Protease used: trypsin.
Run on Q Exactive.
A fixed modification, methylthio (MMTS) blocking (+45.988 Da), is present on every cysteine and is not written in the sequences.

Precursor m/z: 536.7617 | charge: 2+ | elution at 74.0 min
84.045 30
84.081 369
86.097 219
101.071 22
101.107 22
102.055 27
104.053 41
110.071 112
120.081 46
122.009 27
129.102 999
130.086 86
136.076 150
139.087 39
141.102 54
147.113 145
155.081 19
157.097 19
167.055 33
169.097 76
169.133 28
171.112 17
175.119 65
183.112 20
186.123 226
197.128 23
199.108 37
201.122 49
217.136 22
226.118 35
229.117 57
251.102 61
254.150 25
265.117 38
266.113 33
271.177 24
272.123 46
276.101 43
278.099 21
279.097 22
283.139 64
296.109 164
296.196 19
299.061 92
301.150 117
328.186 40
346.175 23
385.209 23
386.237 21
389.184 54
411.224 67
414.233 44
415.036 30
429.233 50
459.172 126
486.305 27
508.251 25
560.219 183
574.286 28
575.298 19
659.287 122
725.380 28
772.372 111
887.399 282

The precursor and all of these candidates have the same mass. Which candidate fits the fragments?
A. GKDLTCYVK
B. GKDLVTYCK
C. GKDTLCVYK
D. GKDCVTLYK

It is B, GKDLVTYCK.

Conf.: near certain
Assignments: Imm-K-NH3 at 84.081, Imm-L/I at 86.097, Imm-K at 101.107, y1-H2O at 129.102, y1-NH3 at 130.086, Imm-Y at 136.076, y1 at 147.113, b2-NH3 at 169.097, int. VT-H2O at 183.112, b2 at 186.123, b4-NH3^2 at 199.108, int. VT at 201.122, int. DL at 229.117, int. TY at 265.117, y2-H2O at 278.099, b3-H2O at 283.139, y2 at 296.109, b3 at 301.150, int. DLV at 328.186, a4 at 386.237, b4 at 414.233, int. DLVT at 429.233, y3 at 459.172, y8^2 at 508.251, y4 at 560.219, y5 at 659.287, y6 at 772.372, y7 at 887.399